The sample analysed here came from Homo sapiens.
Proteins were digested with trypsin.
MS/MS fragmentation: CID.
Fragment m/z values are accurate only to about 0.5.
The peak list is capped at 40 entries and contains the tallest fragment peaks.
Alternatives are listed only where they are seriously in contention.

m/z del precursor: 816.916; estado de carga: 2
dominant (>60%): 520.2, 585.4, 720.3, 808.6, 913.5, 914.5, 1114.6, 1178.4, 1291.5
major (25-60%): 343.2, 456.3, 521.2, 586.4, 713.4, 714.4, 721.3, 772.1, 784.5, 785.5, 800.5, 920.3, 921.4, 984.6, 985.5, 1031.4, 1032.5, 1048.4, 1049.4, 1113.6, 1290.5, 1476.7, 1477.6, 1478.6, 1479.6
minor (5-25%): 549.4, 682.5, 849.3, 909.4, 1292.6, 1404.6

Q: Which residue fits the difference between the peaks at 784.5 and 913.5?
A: They sit 129.0 apart, and that matches glutamate (E) (residue mass 129.0).

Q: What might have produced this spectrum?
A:
  [TMT6plex]-LLEQAEAEGC[Carbamidomethyl]QR, 0.99

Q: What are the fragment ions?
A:
b1 343.2
b2 456.3
y4 520.2
b3 585.4
b4 713.4
y6 720.3
b5 784.5
y7 849.3
b6 913.5
y8 920.3
b7 984.6
y9-NH3 1031.4
y9 1048.4
b8 1113.6
y11 1290.5